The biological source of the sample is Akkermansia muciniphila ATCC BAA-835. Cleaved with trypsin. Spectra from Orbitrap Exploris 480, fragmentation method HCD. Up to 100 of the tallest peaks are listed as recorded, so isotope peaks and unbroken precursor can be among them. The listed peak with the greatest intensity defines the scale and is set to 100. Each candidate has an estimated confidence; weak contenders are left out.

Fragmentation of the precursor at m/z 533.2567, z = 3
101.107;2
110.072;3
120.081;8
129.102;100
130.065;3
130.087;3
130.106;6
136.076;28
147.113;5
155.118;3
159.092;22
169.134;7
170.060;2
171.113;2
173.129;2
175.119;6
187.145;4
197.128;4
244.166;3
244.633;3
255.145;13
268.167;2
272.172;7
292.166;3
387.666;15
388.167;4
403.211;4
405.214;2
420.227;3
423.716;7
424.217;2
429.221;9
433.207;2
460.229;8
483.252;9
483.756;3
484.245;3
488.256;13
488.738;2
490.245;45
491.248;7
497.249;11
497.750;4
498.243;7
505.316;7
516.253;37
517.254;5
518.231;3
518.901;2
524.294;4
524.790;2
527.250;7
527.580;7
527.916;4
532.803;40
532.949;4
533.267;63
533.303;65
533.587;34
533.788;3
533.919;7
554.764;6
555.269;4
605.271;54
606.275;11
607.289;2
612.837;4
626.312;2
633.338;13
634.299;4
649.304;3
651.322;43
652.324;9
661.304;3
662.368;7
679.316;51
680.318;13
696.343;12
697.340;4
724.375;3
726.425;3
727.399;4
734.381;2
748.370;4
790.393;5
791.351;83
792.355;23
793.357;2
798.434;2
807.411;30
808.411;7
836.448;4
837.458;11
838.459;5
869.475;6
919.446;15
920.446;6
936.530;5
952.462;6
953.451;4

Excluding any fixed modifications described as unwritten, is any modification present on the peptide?
The answer is no.

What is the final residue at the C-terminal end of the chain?
Arginine, R.

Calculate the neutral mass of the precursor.
By the relation M = (m/z − 1.00728) × 3, M is 1596.748 Da.

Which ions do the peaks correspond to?
immonium K (101.107), immonium Y (136.076), immonium W (159.092), y1 (175.119), y2-NH3 (255.145), y2 (272.172), int. YK (292.166), y6-NH3++ (387.666), y6-NH3++ 13C (388.167), y3 (403.211), b4 (429.221), y7++ (460.229), a5 (488.256), b8-NH3++ (488.738), y4 (490.245), y4 13C (491.248), b8++ (497.249), b8++ 13C (497.750), b5-H2O (498.243), b5 (516.253), b5 13C (517.254), precursor-H2O+++ (527.250), precursor-NH3+++ (527.580), precursor-NH3+++ 13C (527.916), b9++ (554.764), b9++ 13C (555.269), y5 (605.271), y5 13C (606.275), a6 (651.322), a6 13C (652.324), b6-H2O (661.304), b6 (679.316), b6 13C (680.318), y6 (791.351), y6 13C (792.355), y6 13C2 (793.357), b7 (807.411), b7 13C (808.411), y7 (919.446), y7 13C (920.446)

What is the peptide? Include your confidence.
RGTNSYKWDSMPR
ID confidence: confident, 99%

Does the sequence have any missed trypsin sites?
Cleavage was missed after R1 and K7, for a total of 2.

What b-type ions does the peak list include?
b4, b5, b6, b7, b8 and b9.